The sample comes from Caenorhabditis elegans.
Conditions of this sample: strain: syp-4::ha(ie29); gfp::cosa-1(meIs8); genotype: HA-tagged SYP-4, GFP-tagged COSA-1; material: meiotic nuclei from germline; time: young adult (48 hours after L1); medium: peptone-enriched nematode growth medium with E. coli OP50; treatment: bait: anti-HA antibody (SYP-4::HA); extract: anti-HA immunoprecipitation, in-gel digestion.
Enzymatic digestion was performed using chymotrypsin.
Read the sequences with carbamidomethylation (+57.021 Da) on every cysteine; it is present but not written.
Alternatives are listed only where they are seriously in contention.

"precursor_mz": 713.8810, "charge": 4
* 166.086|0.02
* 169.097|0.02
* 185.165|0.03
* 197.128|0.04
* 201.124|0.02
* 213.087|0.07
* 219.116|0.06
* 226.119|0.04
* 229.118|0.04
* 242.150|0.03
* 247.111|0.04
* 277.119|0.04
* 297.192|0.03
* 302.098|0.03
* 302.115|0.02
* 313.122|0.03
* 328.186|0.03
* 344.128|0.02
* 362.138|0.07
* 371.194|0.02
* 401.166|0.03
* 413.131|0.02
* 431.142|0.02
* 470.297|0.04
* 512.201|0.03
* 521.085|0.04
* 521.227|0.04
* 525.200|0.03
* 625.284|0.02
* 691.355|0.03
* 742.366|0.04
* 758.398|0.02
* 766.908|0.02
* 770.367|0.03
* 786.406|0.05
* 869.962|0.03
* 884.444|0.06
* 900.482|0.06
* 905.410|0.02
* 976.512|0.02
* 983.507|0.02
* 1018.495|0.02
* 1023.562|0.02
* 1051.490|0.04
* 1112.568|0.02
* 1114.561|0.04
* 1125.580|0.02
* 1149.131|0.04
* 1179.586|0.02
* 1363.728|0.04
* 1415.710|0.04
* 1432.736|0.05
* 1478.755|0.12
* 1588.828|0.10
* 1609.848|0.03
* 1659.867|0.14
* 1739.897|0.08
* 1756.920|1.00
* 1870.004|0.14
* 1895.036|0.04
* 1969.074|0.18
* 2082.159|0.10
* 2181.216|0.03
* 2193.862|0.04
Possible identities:
1. AAVEN(deam)ADVIVIPAGVPRKPGMTRDDLF (60%)
Measured neutral mass: 2851.495 Da
Peaks accounted for: y1 166.09, int(PA) 169.10, int(VP) 197.13, int(VE-CO) 201.12, int(PAG) 226.12, int(VE) 229.12, b3 242.15, int(N(deam)AD) 302.10, int(DVI) 328.19, b4 371.19, int(N(deam)ADV) 401.17, int(EN(deam)AD) 431.14, y14-NH3²⁺ 786.41, y16-H2O²⁺ 869.96, b9 884.44, b10 983.51, y9 1051.49, y10 1179.59, y12-NH3 1415.71, y12 1432.74, y14 1588.83, y15 1659.87, y16-NH3 1739.90, y16 1756.92, y17 1870.00, y18 1969.07, y19 2082.16, y20 2181.22